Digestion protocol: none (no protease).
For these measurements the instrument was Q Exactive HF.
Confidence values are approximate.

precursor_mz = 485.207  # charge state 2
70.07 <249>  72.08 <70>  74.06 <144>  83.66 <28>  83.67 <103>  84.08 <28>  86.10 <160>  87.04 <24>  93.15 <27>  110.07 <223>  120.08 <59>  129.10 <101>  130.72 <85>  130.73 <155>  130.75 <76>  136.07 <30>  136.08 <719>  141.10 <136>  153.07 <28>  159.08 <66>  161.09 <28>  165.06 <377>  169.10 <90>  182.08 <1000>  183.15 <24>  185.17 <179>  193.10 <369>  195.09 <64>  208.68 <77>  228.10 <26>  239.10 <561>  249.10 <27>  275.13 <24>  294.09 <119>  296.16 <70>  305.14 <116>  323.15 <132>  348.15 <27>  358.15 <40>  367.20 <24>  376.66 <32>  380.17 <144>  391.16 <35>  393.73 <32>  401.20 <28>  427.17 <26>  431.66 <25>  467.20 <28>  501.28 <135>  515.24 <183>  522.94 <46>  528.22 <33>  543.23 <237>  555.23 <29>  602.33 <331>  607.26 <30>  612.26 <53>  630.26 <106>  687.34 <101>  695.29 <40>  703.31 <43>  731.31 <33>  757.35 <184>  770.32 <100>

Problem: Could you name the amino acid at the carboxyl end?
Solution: The residue is tyrosine (Y).

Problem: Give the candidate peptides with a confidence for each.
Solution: GQHGYSTGY - 99%

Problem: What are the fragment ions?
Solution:
m/z 182.08: y1
m/z 239.10: y2
m/z 323.15: b3
m/z 380.17: b4
m/z 543.23: b5
m/z 630.26: b6
m/z 731.31: b7
m/z 305.14: b3-H2O
m/z 612.26: b6-H2O
m/z 770.32: b8-H2O
m/z 515.24: a5
m/z 159.08: internal-TG
m/z 195.09: internal-HG
m/z 358.15: internal-HGY
m/z 74.06: immonium T
m/z 110.07: immonium H
m/z 136.08: immonium Y